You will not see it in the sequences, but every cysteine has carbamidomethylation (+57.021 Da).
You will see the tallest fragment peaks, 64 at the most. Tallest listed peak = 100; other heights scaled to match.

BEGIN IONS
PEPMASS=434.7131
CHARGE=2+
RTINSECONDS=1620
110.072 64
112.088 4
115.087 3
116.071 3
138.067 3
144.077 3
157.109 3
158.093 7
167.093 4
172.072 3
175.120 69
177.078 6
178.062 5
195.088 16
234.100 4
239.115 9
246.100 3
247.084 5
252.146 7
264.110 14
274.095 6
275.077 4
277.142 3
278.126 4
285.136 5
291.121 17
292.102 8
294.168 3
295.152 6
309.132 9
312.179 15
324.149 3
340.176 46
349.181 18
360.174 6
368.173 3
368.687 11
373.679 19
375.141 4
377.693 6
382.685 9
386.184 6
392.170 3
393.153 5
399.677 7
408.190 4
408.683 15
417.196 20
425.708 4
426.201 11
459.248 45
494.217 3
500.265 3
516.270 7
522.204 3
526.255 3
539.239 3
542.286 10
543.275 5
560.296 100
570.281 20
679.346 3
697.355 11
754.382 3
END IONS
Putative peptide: NGHTFHR (secure)
Modified residues: none
Elemental formula: C37H53N15O10
Calculated mass: 867.4100 Da
Precursor mass error: +1.9 ppm
Backbone bonds with an ion: 6 of 6
Matched peaks:
ion	m/z
imm H	110.072
imm R-NH3	112.088
a2	144.077
y1-H2O	157.109
y1-NH3	158.093
int. GH-CO	167.093
b2	172.072
y1	175.120
int. GH	195.088
int. HT	239.115
int. FH	285.136
b3-H2O	291.121
b3-NH3	292.102
y2-H2O	294.168
y2-NH3	295.152
b3	309.132
y2	312.179
y5-H2O(2+)	340.176
y5(2+)	349.181
int. HTF-H2O	368.173
y6-H2O(2+)	368.687
y6(2+)	377.693
int. HTF	386.184
b4-H2O	392.170
b4-NH3	393.153
precursor-H2O(2+)	425.708
precursor-NH3(2+)	426.201
y3	459.248
b5-H2O	539.239
y4-H2O	542.286
y4-NH3	543.275
y4	560.296
y5-H2O	679.346
y5	697.355
y6	754.382

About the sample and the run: In terms of species, the sample is from Homo sapiens. The peptide ions were fragmented by HCD.